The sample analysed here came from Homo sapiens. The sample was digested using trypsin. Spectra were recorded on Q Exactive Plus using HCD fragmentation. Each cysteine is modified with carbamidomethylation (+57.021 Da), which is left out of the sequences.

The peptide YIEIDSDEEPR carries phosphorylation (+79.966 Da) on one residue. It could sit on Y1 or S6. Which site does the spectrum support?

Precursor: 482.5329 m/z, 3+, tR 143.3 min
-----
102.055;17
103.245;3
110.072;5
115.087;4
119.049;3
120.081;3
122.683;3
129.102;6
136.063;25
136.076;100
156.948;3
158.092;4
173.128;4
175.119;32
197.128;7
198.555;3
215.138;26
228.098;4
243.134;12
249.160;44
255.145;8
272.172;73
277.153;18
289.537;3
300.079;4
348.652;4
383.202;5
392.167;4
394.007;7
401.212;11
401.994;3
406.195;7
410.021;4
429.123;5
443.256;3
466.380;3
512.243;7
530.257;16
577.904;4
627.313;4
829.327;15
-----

Checked against b2 at 277.153 and b3 at 406.195: S6 fits, no fit for Y1. So it is S6: YIEIDS(+79.97)DEEPR.

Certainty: near certain
Interpreted peaks:
imm. E: 102.06
imm. Y: 136.08
y1-NH3: 158.09
y1: 175.12
internal IE-CO: 215.14
internal IE: 243.13
a2: 249.16
y2-NH3: 255.15
y2: 272.17
b2: 277.15
y3-H2O: 383.20
y3: 401.21
b3: 406.20
y4-H2O: 512.24
y4: 530.26
y7-H3PO4: 829.33